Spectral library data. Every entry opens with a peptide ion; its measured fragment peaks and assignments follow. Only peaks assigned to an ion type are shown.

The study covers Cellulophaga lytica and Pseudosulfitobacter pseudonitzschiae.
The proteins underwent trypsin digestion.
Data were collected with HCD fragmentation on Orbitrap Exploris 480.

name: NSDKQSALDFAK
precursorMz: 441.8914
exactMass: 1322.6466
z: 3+
mz_values: [101.071, 120.081, 129.102, 130.086, 147.113, 174.087, 200.141, 202.082, 218.150, 235.107, 263.103, 297.169, 334.141, 365.219, 376.189, 428.179, 459.220, 480.246, 504.281, 561.793, 573.264, 593.330, 596.799, 605.310, 642.290, 643.273, 660.293, 664.367, 731.338, 751.403, 862.428, 879.456]
intensity_values: [9, 28, 85, 24, 44, 12, 7, 9, 38, 10, 11, 7, 6, 51, 11, 7, 8, 100, 7, 10, 6, 91, 9, 19, 6, 7, 10, 23, 6, 38, 13, 16]
ion: ["imm Q", "imm F", "y1-H2O", "y1-NH3", "y1", "a2", "y2-H2O", "b2", "y2", "int. DF-CO", "int. DF", "y5(2+)", "int. DFA", "y3", "int. LDF", "b4-NH3", "int. SDKQ", "y4", "y9(2+)", "y10(2+)", "b5", "y5", "y11-NH3(2+)", "y11(2+)", "b6-H2O", "b6-NH3", "b6", "y6", "b7", "y7", "y8-NH3", "y8"]
Probability correct: 0.99